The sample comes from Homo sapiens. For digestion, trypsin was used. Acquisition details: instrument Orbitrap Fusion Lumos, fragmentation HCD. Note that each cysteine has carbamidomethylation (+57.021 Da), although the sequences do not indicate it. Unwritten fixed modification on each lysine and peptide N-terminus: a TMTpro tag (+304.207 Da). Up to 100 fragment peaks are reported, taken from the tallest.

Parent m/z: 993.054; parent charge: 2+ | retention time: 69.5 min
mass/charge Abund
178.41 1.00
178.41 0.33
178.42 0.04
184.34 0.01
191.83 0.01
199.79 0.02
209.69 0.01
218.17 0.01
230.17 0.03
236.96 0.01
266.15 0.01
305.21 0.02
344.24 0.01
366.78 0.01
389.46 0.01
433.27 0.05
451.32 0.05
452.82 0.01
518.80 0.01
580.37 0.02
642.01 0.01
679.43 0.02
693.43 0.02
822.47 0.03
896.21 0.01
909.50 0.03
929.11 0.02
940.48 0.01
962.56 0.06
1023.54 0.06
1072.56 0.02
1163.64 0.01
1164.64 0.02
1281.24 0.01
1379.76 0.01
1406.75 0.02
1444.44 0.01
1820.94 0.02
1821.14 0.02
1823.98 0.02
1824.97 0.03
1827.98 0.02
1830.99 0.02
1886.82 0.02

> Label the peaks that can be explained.
451.32 -> y1 +K, 580.37 -> y2 +E, 679.43 -> y3 +V, 962.56 -> y5 +PW, 1163.64 -> y7 +SN, 433.27 -> b1 +Q, 693.43 -> b3 +FL, 822.47 -> b4 +E, 909.50 -> b5 +S, 1023.54 -> b6 +N, 305.21 -> cleaved tag

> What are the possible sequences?
- QFLESNPWVEK (99%)